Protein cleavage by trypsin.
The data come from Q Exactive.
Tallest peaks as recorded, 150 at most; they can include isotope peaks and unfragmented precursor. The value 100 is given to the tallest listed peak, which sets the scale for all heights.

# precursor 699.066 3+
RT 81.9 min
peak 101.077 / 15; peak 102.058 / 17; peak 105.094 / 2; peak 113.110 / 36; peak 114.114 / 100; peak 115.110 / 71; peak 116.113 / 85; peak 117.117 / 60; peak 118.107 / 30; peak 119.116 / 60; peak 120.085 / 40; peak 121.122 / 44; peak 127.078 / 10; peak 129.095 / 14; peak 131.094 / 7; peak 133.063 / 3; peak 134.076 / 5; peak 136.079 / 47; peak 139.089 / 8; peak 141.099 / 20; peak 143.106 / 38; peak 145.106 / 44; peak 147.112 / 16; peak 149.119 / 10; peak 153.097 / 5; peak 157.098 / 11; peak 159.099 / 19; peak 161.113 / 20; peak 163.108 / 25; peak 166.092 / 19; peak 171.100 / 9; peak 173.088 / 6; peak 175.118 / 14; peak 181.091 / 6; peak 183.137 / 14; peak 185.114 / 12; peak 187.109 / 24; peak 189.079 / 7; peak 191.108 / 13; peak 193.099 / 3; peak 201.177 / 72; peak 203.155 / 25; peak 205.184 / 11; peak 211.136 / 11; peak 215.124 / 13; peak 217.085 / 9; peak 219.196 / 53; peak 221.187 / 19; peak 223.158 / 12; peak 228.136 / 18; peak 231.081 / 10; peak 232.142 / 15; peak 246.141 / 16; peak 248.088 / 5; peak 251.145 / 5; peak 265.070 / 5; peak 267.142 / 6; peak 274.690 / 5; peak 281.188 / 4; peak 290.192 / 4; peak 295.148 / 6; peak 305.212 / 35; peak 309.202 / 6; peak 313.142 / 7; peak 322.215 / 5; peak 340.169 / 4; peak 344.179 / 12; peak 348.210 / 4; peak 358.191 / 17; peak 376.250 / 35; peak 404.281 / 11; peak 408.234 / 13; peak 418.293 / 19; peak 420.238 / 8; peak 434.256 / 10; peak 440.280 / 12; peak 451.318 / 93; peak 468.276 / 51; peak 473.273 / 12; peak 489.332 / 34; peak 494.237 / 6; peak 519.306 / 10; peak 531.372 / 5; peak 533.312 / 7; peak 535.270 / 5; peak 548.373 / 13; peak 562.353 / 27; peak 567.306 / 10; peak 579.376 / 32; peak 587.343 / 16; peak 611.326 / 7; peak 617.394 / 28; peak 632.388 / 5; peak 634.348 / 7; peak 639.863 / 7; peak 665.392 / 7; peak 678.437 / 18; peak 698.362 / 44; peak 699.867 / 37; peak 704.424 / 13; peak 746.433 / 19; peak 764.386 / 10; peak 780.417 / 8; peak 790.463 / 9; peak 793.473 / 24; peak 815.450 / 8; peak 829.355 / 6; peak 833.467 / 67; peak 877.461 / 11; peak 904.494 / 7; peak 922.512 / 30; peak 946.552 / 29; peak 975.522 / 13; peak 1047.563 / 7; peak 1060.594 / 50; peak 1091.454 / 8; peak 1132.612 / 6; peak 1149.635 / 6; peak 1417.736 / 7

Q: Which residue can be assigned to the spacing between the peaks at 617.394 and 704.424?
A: Between the peaks lies a gap of 87.030, matching serine (S), for which the residue mass is 87.032.

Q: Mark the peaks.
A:
y_1 +K[iTRAQ8plex] 451.318
y_2 +Q 579.376
y_2++ 290.192
y_3 +V 678.437
y_4 +D 793.473
y_5 +E 922.512
y_7 +NI 1149.635
b_1 +[iTRAQ8plex]-A 376.250
b_2 +I 489.332
b_3 +Q 617.394
b_4 +S 704.424
b_5 +E 833.467
b_6 +I 946.552
b_7 +N 1060.594
b_10 +IED 1417.736
y_2-NH3 562.353
y_7-NH3 1132.612
b_5-H2O 815.450
intact tag 305.212
reporter 113.110
reporter 114.114
reporter 115.110
reporter 116.113
reporter 117.117
reporter 118.107
reporter 119.116
reporter 121.122

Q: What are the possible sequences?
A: {"[iTRAQ8plex]-AIQSEINIEDVQK[iTRAQ8plex]": "very high, 99%"}

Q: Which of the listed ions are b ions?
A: b1, b2, b3, b4, b5, b6, b7 and b10.

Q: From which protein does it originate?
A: Putative Snf7 family protein (Lalb_Chr08g0238191, A0A6A4Q3G5, Lupinus albus), residues 111 to 123 (not unique: other genes encoding it, 2).

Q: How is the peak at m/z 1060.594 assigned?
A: That peak, m/z 1060.594, is b_7: the first 7 residues (AIQSEIN), charge 1+.